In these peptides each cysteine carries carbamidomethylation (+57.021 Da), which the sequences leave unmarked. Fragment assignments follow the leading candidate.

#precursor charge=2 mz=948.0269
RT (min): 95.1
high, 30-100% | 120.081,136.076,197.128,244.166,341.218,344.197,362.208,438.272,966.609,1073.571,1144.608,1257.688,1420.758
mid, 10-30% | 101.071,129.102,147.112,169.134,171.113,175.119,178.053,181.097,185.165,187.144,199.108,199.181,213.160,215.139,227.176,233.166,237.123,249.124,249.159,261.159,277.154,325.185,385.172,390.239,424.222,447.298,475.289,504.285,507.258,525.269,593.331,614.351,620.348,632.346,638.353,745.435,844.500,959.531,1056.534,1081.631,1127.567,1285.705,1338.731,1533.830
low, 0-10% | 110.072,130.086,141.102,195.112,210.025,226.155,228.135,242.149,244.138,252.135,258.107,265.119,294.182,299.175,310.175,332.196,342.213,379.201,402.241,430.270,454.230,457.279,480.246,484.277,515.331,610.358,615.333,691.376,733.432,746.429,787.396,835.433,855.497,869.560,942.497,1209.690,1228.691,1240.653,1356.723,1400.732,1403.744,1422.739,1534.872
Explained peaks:
- y1 +R, 175.119
- y3 +SK, 390.239
- y4 +N, 504.285
- y5 +Q, 632.346
- y6 +I, 745.435
- y7 +V, 844.500
- y8 +D, 959.531
- y9 +N, 1073.571
- y10 +A, 1144.608
- y11 +L, 1257.688
- y12 +Y, 1420.758
- y13 +L, 1533.830
- b2 +LT, 215.139
- b3 +F, 362.208
- b4 +L, 475.289
- b5 +Y, 638.353
- y8-NH3, 942.497
- y9-NH3, 1056.534
- y10-NH3, 1127.567
- y11-NH3, 1240.653
- y12-NH3, 1403.744
- b2-H2O, 197.128
- b3-H2O, 344.197
- b4-H2O, 457.279
- b5-H2O, 620.348
- b6-H2O, 733.432
- a2, 187.144
- a4, 447.298
- a5, 610.358
- VI-CO internal, 185.165
- VI internal, 213.160
- FL-CO internal, 233.166
- IQ internal, 242.149
- TF internal, 249.124
- LY-CO internal, 249.159
- FL internal, 261.159
- LY internal, 277.154
- VIQ internal, 341.218
- FLY internal, 424.222
- TFLY internal, 525.269
- immonium Q, 101.071
- immonium F, 120.081
- immonium Y, 136.076
Candidate sequences:
  LTFLYLANDVIQNSKR (0.99)
Elemental formula: C86H139N23O25 | Monoisotopic mass: 1894.0312 Da | Precursor neutral mass: 1894.039 Da

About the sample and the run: Source organism: Homo sapiens. Sample conditions: material: colon tissue; method: LC-MS/MS, Q Exactive HF. The peptides come from proteins digested with trypsin. Peptide fragmentation: HCD.